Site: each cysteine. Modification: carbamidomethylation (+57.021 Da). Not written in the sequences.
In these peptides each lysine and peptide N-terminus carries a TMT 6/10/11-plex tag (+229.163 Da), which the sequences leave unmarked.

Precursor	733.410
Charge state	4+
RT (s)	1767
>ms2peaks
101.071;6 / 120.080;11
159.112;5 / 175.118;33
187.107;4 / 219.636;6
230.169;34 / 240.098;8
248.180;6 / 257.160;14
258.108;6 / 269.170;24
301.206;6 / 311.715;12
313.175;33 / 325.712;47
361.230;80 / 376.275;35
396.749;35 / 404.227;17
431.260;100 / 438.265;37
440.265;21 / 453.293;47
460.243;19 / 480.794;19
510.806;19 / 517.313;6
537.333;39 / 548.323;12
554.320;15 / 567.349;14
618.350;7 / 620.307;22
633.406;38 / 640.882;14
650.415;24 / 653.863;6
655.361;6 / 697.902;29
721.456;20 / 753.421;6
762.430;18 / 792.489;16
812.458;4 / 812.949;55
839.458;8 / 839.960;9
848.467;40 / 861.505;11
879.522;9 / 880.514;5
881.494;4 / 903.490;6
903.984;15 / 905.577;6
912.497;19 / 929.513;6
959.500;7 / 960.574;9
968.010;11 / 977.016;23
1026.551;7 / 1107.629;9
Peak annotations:
431.260 b7-18(2+)
361.230 b5(2+)
812.949 y10(2+)
453.293 y4(2+)
325.712 b4(2+)
848.467 y11(2+)
537.333 b3
438.265 b2
376.275 y1
396.749 b6(2+)
230.169 cleaved tag
697.902 y8(2+)
269.170 b3(2+)
650.415 b4
977.016 y13(2+)
440.265 b7(2+)
721.456 b5
480.794 b8-18(2+)
510.806 y5(2+)
912.497 y12(2+)
762.430 y9(2+)
792.489 b6
903.984 y12-17(2+)
554.320 b9(2+)
567.349 y6(2+)
640.882 y7(2+)
548.323 y3
861.505 b7-18
120.080 immonium F
968.010 y13-18(2+)
839.960 y11-17(2+)
1107.629 b9
879.522 b7
960.574 b8-18
240.098 internal EQ-18
839.458 y11-18(2+)
618.350 b10(2+)
1026.551 y14(2+)
905.577 y4
219.636 b2(2+)
101.071 immonium Q
753.421 y9-18(2+)
653.863 b11(2+)
301.206 b1
903.490 y12-18(2+)
258.108 internal EQ
159.112 internal SV-28
187.107 internal SV
Call: AHVLAASVEQATENFLDKGDK
Chance of being right: 99%
Modifications: only the fixed ones
Calculated mass: 2929.6118 Da
Matched intensity: 81%
Order taken from the database: G19-D20

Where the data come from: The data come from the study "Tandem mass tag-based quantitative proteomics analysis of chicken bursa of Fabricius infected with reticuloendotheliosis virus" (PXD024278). The sample originates from Gallus gallus. Conditions of this sample: strain: specific-pathogen-free chicken; material: bursa of Fabricius; fraction: 5. The proteins were cleaved with trypsin. Acquired on Q Exactive Plus with HCD.